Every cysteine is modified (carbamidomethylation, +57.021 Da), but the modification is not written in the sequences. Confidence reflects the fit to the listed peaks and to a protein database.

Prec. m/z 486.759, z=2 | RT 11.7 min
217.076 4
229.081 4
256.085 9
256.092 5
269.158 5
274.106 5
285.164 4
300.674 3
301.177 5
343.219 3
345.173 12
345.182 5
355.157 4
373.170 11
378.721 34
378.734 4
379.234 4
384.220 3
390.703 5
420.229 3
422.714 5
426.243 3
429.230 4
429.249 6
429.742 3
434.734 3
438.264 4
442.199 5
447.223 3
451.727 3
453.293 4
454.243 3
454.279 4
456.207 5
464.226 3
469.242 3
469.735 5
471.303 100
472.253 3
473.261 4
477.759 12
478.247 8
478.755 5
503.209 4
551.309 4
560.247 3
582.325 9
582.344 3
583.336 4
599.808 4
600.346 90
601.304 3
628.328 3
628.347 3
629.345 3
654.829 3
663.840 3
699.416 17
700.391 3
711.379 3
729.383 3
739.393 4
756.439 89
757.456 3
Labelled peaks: 256.092 (b3-H2O); 274.106 (b3); 300.674 (y5²⁺); 355.157 (b4-H2O); 373.170 (b4); 378.721 (y7²⁺); 429.249 (y8²⁺); 453.293 (y4-H2O); 454.243 (int EPAR); 454.279 (y4-NH3); 471.303 (y4); 477.759 (prec-H2O²⁺); 478.247 (prec-NH3²⁺); 582.344 (y5-H2O); 600.346 (y5); 699.416 (y6); 756.439 (y7)
Putative IDs:
1. DTGVEPARK 0.99
Modifications: none
Molecular formula: C40H69N13O15
Bond coverage: 5 of 8
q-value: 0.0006
Protein: Ketoisovalerate oxidoreductase subunit VorA (NEF87_002421, A0ABY6HRK0)
Protein positions: 392-400
Species: Candidatus Lokiarchaeum

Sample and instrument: Source species: Candidatus Lokiarchaeum ossiferum. Sample details: material: formaldehyde-crosslinked cell lysate; treatment: anti-Lokiactin antibody pull-down; extract: immunoprecipitation, on-bead digest. Peptides were produced with trypsin as the protease. Acquisition instrument: timsTOF HT.